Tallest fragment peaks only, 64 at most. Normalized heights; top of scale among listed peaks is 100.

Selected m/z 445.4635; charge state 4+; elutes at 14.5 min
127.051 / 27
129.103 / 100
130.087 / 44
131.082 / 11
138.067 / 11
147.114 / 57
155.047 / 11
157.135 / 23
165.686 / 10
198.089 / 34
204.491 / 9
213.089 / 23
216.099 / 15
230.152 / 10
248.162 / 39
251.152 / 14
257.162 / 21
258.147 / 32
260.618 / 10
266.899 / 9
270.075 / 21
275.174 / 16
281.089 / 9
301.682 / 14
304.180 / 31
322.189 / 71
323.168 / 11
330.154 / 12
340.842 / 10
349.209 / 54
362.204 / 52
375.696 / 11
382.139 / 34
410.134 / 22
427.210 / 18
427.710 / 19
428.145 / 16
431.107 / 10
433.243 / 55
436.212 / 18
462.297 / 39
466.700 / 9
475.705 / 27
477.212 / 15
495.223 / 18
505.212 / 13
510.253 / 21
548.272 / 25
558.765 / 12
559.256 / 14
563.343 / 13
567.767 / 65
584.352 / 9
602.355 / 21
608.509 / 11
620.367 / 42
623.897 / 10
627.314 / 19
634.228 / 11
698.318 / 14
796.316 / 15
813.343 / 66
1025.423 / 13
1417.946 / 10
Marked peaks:
129.103: y(1)-H2O
130.087: y(1)-NH3
147.114: y(1)
157.135: a(2)
257.162: y(2)-H2O
258.147: y(2)-NH3
275.174: y(2)
304.180: b(3)-H2O
322.189: b(3)
323.168: y(6)^2
362.204: y(3)
427.710: y(15)^4
433.243: y(4)
510.253: b(9)^2
548.272: y(5)
558.765: b(10)-H2O^2
559.256: b(10)-NH3^2
567.767: b(10)^2
627.314: y(6)-H2O
698.318: int PDKNQD
Call: ALHPDKNQDDPDASQK (high)
PTMs: none
Molecular formula: C73H115N23O29
Calculated mass: 1777.8231 Da
Mass error: +1.0 ppm
Bond coverage: 9 of 15
From protein: DnaJ homolog shv (LOC113493285, A0A7E5VFE9)
Observed mass: 1777.825 Da
Residues the ladder does not order: L2-H3, P4-D9

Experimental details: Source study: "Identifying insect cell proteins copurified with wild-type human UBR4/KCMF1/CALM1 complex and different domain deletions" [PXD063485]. The sample was obtained from Trichoplusia ni. Conditions of this sample: strain: High Five cells; material: purified recombinant human UBR4/KCMF1/CALM1 complex with copurified insect proteins; extract: HisTrap affinity and size-exclusion purification. Proteolysis was carried out with trypsin. These are HCD spectra acquired on Orbitrap Exploris 480.